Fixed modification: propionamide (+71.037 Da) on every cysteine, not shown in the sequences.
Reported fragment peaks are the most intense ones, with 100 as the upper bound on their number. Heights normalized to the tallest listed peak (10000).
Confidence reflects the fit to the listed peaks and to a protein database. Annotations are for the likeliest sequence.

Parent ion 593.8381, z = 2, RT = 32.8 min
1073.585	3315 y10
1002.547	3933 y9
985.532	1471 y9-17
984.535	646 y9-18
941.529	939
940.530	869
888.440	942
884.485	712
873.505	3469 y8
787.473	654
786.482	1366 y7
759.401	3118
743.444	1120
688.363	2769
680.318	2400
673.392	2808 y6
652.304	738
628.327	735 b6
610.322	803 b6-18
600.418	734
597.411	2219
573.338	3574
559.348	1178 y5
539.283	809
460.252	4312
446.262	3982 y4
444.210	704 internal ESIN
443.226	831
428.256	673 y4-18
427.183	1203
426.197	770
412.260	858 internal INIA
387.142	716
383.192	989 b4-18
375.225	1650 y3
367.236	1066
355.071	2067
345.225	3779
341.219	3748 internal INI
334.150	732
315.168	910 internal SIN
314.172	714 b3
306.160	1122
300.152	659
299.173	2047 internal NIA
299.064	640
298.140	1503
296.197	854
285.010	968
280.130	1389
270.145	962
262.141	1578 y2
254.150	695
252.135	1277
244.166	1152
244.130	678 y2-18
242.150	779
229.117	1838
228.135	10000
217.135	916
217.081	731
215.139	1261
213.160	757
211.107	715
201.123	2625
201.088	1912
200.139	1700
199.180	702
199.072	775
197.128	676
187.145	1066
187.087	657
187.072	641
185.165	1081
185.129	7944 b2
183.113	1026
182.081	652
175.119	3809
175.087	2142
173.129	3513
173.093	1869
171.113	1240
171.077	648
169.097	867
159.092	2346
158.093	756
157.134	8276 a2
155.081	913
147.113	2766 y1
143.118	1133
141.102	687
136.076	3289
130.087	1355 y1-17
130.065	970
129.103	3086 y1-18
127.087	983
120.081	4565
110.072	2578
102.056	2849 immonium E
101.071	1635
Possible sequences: {"IAESINIALDK": 0.99}
Modified residues: none
Calculated mass: 1185.6605 Da
Explained intensity: 36%

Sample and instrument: Enzyme used for proteolysis: trypsin. Mass spectrometer used: Q Exactive.